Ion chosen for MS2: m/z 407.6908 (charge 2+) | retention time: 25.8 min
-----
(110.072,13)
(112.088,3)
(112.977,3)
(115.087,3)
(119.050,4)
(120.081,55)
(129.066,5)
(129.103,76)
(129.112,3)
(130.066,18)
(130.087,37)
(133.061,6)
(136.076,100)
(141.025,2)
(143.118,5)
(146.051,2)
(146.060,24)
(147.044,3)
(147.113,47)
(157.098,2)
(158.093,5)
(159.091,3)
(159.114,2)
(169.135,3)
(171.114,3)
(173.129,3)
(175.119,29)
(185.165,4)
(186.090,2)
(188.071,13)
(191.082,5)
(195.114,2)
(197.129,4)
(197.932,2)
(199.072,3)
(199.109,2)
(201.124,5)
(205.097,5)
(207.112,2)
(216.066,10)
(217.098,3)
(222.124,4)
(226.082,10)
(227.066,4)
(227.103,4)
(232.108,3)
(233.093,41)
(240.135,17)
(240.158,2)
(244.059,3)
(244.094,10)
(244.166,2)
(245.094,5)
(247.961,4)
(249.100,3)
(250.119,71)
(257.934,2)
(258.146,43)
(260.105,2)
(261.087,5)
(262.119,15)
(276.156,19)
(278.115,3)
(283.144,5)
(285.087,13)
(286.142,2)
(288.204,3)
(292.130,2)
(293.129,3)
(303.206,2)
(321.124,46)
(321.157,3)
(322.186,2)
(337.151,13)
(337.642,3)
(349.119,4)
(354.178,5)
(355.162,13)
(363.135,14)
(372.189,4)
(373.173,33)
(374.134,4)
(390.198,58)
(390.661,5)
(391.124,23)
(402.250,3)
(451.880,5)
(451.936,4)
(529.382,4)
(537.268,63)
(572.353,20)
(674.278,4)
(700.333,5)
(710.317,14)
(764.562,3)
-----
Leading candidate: [Carbamyl]-AYFNEK
Probability correct: 0.99
PTMs: carbamylation on the N-terminus
Calculated monoisotopic mass: 813.3657 Da
Precursor mass error: +1.6 ppm
Explained intensity: 55%
Backbone bonds with an ion: 5 of 5
From protein: Probable ATP-dependent RNA helicase DDX10 (DDX10, Q13206)
Protein's organism: Homo sapiens
Stretches of unproven order: none
Explained peaks: 120.081 is imm F, 129.103 is y1-H2O, 130.087 is y1-NH3, 136.076 is imm Y, 147.113 is y1, 226.082 is int NE-H2O, 244.094 is int NE, 250.119 is a2, 258.146 is y2-H2O, 260.105 is b2-H2O, 262.119 is int FN, 276.156 is y2, 278.115 is b2, 372.189 is y3-H2O, 373.173 is y3-NH3, 390.198 is y3, 537.268 is y4, 700.333 is y5

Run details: Biological source: Homo sapiens. Enzymatic digestion was performed using trypsin. The technique used to fragment the peptides was HCD.